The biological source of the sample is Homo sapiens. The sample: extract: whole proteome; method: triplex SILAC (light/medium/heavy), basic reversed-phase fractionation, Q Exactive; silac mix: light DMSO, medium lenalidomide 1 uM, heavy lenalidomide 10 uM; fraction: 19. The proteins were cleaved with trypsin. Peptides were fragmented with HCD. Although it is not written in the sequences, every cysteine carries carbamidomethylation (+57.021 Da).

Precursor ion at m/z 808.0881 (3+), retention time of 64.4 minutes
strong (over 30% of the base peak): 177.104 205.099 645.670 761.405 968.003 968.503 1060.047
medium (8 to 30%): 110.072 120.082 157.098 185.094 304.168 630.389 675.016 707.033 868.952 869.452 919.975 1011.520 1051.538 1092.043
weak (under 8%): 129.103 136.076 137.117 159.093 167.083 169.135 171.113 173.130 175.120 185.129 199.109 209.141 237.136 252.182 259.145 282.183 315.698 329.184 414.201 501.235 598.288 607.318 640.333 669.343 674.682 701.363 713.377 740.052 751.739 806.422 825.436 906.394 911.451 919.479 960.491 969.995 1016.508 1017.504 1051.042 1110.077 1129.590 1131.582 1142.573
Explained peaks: 175.120 is y1, 630.389 is y4, 315.698 is y4(2+), 761.405 is y13(2+), 825.436 is y14(2+), 868.952 is y15(2+), 919.479 is y16(2+), 968.003 is y17(2+), 1011.520 is y18(2+), 1060.047 is y19(2+), 707.033 is y19(3+), 740.052 is y20(3+), 205.099 is b2, 304.168 is b3, 1051.042 is y19-18(2+), 1051.538 is y19-17(2+), 177.104 is a2, 157.098 is PS-28 internal, 167.083 is PS-18 internal, 171.113 is PT-28 internal, 185.094 is PS internal, 199.109 is PT internal, 414.201 is PTSQ internal, 598.288 is PSPTSQ internal, 110.072 is Imm-H, 120.082 is Imm-F, 159.093 is Imm-W, 869.452 is y15(2+)+i, 919.975 is y16(2+)+i, 968.503 is y17(2+)+i
Putative IDs:
- GFVPSPTSQPGGHESLVDRWIR - highly likely
Modified residues: none; Theoretical neutral mass: 2421.2189 Da; Error: +9.7 ppm; Matched intensity: 73%; Backbone bonds with an ion: 10 of 21; Protein: Valine--tRNA ligase (VARS1, P26640); Observed mass: 2421.242 Da; Order taken from the database: G1-F2, P10-D18, R19-I21